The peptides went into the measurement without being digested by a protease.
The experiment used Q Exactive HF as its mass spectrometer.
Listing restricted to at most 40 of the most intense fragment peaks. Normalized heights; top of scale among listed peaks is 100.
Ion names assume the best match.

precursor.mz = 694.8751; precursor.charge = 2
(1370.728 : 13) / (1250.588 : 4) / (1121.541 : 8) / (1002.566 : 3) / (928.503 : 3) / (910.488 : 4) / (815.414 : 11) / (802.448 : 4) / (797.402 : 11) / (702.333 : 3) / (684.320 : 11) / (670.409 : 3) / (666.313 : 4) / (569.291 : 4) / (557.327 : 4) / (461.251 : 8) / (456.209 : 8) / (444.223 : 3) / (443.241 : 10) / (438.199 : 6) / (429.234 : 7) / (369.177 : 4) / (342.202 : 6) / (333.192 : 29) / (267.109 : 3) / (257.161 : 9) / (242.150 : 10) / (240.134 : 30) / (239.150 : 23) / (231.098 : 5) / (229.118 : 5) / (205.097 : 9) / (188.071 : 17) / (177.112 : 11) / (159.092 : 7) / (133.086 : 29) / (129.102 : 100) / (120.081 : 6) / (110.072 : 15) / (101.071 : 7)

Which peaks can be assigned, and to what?
205.097 [y1 +W], 333.192 [y2 +K], 461.251 [y3 +Q], 802.448 [y6 +DLI], 1002.566 [y8 +SI], 702.333 [b6], 815.414 [b7 +L], 928.503 [b8 +I], 443.241 [y3-H2O], 444.223 [y3-NH3], 557.327 [y9-NH3^2+], 369.177 [b3-H2O], 456.209 [b4-H2O], 569.291 [b5-H2O], 684.320 [b6-H2O], 797.402 [b7-H2O], 910.488 [b8-H2O], 231.098 [a2], 342.202 [internal IDL], 429.234 [internal SIDL], 101.071 [imm. Q], 159.092 [imm. W]

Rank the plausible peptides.
- EEKSIDLIQKW (0.99)

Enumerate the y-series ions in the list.
y1, y2, y3, y6 and y8.

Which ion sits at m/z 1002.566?
That peak, m/z 1002.566, is y8: the last 8 residues (SIDLIQKW), charge 1+.

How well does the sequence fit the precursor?
Error +0.7 ppm vs. calculated m/z 694.8746.

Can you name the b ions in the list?
b6, b7 and b8.